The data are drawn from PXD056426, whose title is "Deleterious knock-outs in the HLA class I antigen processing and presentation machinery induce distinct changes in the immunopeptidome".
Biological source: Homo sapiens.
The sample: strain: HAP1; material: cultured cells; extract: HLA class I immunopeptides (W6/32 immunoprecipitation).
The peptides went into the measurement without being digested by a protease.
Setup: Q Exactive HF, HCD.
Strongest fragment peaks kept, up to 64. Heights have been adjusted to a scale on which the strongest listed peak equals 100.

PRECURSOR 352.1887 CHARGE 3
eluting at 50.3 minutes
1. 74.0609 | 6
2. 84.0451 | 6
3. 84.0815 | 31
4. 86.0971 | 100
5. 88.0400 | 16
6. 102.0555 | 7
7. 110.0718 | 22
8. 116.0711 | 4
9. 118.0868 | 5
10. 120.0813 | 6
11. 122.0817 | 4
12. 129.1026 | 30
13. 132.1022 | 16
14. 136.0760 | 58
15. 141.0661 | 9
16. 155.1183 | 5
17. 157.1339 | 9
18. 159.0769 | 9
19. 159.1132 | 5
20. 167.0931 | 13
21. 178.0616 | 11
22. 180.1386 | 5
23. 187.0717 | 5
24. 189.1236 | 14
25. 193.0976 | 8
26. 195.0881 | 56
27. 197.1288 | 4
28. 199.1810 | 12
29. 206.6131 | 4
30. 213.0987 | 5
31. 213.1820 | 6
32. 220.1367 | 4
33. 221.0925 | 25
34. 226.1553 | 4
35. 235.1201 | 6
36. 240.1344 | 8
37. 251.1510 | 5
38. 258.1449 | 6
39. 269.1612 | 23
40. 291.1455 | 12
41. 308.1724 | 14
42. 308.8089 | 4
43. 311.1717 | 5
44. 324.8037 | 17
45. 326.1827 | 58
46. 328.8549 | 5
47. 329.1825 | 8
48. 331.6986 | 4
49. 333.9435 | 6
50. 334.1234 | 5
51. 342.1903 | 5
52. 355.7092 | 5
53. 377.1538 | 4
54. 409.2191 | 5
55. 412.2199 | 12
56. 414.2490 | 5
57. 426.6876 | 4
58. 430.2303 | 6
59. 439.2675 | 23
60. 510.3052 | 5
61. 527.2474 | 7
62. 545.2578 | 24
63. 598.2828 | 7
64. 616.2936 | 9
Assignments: y1 (132.1022); y2 (269.1612); y3 (326.1827); y4 (439.2675); y4²⁺ (220.1367); y5 (510.3052); b2 (258.1449); b3 (329.1825); b4 (430.2303); b5 (545.2578); b6 (616.2936); y2-H2O (251.1510); y3-H2O (308.1724); b2-H2O (240.1344); b3-H2O (311.1717); b4-H2O (412.2199); b4-H2O²⁺ (206.6131); b5-H2O (527.2474); b6-H2O (598.2828); int DA-CO (159.0769); int GH-CO (167.0931); int DA (187.0717); int GH (195.0881); T immonium (74.0609); E-H2O immonium (84.0451); K-NH3 immonium (84.0815); L/I immonium (86.0971); D immonium (88.0400); E immonium (102.0555); H immonium (110.0718)
Ranking:
1) KEATDAIGHL: 99%
Modifications: none
Theoretical neutral mass: 1053.5455 Da
Matched intensity: 62%
Bond coverage: 8 of 9
Species: Homo sapiens
Measured neutral mass: 1053.544 Da